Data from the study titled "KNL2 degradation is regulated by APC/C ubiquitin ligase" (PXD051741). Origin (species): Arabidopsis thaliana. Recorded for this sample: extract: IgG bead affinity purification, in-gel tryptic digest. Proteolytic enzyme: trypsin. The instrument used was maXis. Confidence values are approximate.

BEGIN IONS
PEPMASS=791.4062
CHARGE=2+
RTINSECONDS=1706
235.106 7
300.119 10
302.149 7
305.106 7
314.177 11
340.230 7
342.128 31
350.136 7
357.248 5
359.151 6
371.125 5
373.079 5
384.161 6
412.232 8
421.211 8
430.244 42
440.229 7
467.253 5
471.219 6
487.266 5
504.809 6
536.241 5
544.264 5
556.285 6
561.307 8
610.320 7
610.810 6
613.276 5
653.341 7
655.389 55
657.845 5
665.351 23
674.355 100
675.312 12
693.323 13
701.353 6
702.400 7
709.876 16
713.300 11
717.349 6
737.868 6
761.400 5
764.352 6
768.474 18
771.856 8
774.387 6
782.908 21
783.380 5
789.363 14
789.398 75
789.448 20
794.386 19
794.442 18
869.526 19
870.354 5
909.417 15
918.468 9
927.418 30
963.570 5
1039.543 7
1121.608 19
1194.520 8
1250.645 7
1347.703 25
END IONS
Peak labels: 674.36 (y11²⁺) | 655.39 (y5) | 430.24 (y3) | 342.13 (int PED) | 927.42 (b8) | 1347.70 (y11) | 665.35 (y11-H2O²⁺) | 869.53 (y7) | 1121.61 (y9) | 768.47 (y6) | 709.88 (y12²⁺) | 693.32 (int PEDHTL) | 412.23 (y3-H2O) | 561.31 (y9²⁺) | 235.11 (b2) | 1250.65 (y10)
Peptide call: YAPEDHTLPKPWK
Reliability: 0.99
Could also be: none close
Modified residues: none; Calculated monoisotopic mass: 1580.7987 Da; Precursor error: -0.6 ppm; Bond coverage: 8 of 12; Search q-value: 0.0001; Measured neutral mass: 1580.798 Da